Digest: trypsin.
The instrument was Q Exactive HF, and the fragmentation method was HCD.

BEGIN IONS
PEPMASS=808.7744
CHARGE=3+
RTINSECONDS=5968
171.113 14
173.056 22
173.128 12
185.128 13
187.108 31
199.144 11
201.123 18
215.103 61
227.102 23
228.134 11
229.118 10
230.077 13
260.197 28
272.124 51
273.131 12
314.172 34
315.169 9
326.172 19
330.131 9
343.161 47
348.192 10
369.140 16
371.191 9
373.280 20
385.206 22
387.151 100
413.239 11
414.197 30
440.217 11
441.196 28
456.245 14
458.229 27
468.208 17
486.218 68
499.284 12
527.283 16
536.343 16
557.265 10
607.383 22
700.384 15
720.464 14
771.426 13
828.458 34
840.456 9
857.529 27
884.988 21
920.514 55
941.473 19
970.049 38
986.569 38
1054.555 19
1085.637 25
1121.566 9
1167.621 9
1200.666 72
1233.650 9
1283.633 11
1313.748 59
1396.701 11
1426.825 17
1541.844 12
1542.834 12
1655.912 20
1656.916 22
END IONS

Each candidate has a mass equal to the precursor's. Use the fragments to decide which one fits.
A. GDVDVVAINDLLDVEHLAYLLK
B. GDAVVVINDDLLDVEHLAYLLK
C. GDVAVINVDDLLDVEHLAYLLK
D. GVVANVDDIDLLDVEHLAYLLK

GDVDVVAINDLLDVEHLAYLLK (A). The b and y ion matches total 22 for A, 16 for B, 17 for C and 13 for D.

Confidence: confident
Peak assignments: b4 = 387.15; y10 = 1200.67; b5 = 486.22; DV internal = 215.10; y11 = 1313.75; y16^2 = 920.51; b3 = 272.12; IND internal = 343.16; y8 = 986.57; y17^2 = 970.05; VDV internal = 314.17; y14^2 = 828.46; DV-CO internal = 187.11; AIND internal = 414.20; y2 = 260.20; y7 = 857.53; y9 = 1085.64; b2 = 173.06; y14 13C = 1656.92; y5 = 607.38; DVVA internal = 385.21; y15^2 = 884.99; y14 = 1655.91; y3 = 373.28; DL-CO internal = 201.12; y12 = 1426.83; b5-H2O = 468.21; b4-H2O = 369.14; y4 = 536.34; INDL internal = 456.25; VA internal = 171.11; y6 = 720.46; y13^2 = 771.43; ND internal = 230.08; AI internal = 185.13; y13 = 1541.84; VV internal = 199.14; IN internal = 228.13; VDVV internal = 413.24; DL internal = 229.12; LAY internal = 348.19; DVD internal = 330.13